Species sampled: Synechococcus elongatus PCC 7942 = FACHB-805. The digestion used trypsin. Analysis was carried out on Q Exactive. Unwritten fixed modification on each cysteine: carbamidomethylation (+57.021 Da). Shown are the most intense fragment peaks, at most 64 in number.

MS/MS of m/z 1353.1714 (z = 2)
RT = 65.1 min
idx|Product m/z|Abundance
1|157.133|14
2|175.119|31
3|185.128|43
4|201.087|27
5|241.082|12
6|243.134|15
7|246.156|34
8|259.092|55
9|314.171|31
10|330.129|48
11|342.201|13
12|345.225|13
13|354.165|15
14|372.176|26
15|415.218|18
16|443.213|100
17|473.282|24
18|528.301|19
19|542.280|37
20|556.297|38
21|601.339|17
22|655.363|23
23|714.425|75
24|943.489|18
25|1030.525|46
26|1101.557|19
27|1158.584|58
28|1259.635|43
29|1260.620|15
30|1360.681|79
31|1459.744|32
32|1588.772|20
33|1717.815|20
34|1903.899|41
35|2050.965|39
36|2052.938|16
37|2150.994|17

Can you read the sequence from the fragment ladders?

The precursor is at m/z 1353.1714, its charge is 2+, and its neutral mass is 2704.328 Da.

In the y series, reading runs from the C-terminus and begins at water plus a proton (19.018):
y1 175.119: +156.101 = R
y2 246.156: +71.037 = A
y3 345.225: +99.069 = V
y4 473.282: +128.057 = Q
y5 601.339: +128.057 = Q
y6 714.425: +113.086 = L/I
y8 943.489: +229.064 = a gap that could be D + N
y9 1030.525: +87.036 = S
y10 1101.557: +71.032 = A
y11 1158.584: +57.027 = G
y12 1259.635: +101.051 = T
y13 1360.681: +101.046 = T
y14 1459.744: +99.063 = V
y16 1717.815: +258.071 = a gap consistent with E + E
y? 2050.965: +333.150 = a gap that could be F + W
Last y ion to MH+: 654.37 = a gap, not read here

b ladder from the N-terminus, baseline proton = 1.007:
b2 185.128: +184.121 = a gap that could be A + L/I
b3 314.171: +129.043 = E
b4 443.213: +129.042 = E
b5 556.297: +113.084 = L/I
b6 655.363: +99.066 = V

Sequence with mass gaps: {184.121}EELV{333.150}{258.071}VTTGAS{229.064}LQQVAR. Leu and Ile weigh the same, so both are written L.

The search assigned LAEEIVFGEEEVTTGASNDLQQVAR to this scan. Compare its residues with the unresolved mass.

Gap 184.121 -> LA (184.121)
Gap 333.150 -> FGE (333.132)
Gap 258.071 -> EE (258.085)
Gap 229.064 -> ND (229.070)
Total: 2704.319 Da calculated, 2704.328 Da from the precursor.

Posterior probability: 99%
Peaks accounted for:
- 157.13: a2
- 175.12: y1
- 185.13: b2
- 201.09: int AE
- 241.08: int EE-H2O
- 243.13: int EI
- 246.16: y2
- 259.09: int EE
- 314.17: b3
- 330.13: int AEE
- 342.20: int EIV
- 345.23: y3
- 354.17: int EEI-H2O
- 372.18: int EEI
- 415.22: a4
- 443.21: b4
- 473.28: y4
- 528.30: a5
- 556.30: b5
- 601.34: y5
- 655.36: b6
- 714.43: y6
- 943.49: y8
- 1030.53: y9
- 1101.56: y10
- 1158.58: y11
- 1259.64: y12
- 1360.68: y13
- 1459.74: y14
- 1717.82: y16
- 1903.90: y18
- 2050.97: y19